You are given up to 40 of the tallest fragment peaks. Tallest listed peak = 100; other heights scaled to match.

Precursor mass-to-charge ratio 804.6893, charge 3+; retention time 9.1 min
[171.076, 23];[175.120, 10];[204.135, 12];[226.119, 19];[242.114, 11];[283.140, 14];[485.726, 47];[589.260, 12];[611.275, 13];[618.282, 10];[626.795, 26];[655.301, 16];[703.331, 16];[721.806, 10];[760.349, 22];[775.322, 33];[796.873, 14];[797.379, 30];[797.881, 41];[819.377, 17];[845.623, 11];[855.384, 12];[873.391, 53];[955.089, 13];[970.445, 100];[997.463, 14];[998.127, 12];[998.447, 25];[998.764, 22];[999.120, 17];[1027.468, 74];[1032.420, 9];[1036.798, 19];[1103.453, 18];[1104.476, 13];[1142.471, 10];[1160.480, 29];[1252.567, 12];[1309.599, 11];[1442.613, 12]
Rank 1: not identified
Measured neutral mass: 2411.046 Da

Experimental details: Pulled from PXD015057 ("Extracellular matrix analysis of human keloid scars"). Material from Homo sapiens was analysed. The sample: material: dermis (de-epithelialized skin); extract: 4 M guanidine hydrochloride (integral ECM fraction). enzyme=trypsin. Spectrometer: Q Exactive.